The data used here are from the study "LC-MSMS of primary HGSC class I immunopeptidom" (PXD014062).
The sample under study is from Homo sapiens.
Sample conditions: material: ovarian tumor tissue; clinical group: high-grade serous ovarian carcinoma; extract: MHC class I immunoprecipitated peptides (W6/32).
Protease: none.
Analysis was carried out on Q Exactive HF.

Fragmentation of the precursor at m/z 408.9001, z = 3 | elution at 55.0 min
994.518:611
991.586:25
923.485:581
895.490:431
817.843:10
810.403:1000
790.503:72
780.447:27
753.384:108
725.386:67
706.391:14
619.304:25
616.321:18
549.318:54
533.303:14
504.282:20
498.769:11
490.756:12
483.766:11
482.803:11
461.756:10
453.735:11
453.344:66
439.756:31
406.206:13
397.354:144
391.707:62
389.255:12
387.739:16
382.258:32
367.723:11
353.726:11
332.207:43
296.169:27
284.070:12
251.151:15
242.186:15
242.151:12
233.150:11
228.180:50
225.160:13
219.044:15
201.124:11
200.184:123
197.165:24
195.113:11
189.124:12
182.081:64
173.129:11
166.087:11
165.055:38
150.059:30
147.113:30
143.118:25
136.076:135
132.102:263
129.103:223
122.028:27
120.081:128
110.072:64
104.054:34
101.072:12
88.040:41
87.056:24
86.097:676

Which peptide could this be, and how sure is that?
APRYQHGIAVI
Estimated confidence: confident

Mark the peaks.
86.10 -> imm L/I, 101.07 -> imm Q, 110.07 -> imm H, 132.10 -> y1+, 136.08 -> imm Y, 242.15 -> internal GIA, 453.74 -> b8-NH3++, 616.32 -> b5+, 725.39 -> a6+, 753.38 -> b6+, 810.40 -> b7+, 895.49 -> a8+, 923.49 -> b8+, 994.52 -> b9+

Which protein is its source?
Kelch-like protein 9 (KLHL9, Q9P2J3), residues 335 to 345; number of other genes with the same peptide: 1.